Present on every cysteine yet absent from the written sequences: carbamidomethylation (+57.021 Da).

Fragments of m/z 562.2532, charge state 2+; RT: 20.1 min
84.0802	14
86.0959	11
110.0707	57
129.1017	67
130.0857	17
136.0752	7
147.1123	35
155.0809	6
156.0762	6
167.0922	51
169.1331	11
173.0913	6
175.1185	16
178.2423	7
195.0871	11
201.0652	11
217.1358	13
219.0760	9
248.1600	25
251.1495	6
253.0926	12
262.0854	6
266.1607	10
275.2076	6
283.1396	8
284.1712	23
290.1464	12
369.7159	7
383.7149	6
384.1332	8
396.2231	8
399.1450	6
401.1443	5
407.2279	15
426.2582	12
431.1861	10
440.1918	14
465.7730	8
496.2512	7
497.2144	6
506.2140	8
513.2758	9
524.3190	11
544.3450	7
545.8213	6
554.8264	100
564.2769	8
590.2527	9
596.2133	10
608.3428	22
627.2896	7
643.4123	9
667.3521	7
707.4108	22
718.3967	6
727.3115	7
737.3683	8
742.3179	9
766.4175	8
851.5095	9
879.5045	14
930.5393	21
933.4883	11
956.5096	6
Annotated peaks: 147.1123 y1, 284.1712 y2, 496.2512 y4, 627.2896 y5, 742.3179 y6, 440.1918 y7++, 497.2144 b4, 129.1017 y1-H2O, 130.0857 y1-NH3, 266.1607 y2-H2O, 431.1861 y7-H2O++, 217.1358 a2, 384.1332 internal MHD, 84.0802 imm K-NH3, 86.0959 imm L/I, 110.0707 imm H
Interpretation: IMHDMPDHK
Certainty: 0.99
PTMs: none; Theoretical neutral mass: 1122.4950 Da; Taxon: Prevotella intermedia; Observed mass: 1122.492 Da; Order taken from the database: I1-M2, P6-D7

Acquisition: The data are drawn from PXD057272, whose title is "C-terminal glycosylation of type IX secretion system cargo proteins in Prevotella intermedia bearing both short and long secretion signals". Sample source (organism): Prevotella intermedia ATCC 25611 = DSM 20706. Recorded for this sample: strain: ATCC 25611; medium: brain-heart infusion and tryptic soy broth with hemin, vitamin K and cysteine; time: 24 h growth. Proteolysis was carried out with trypsin. Instrument used: Orbitrap Fusion Lumos.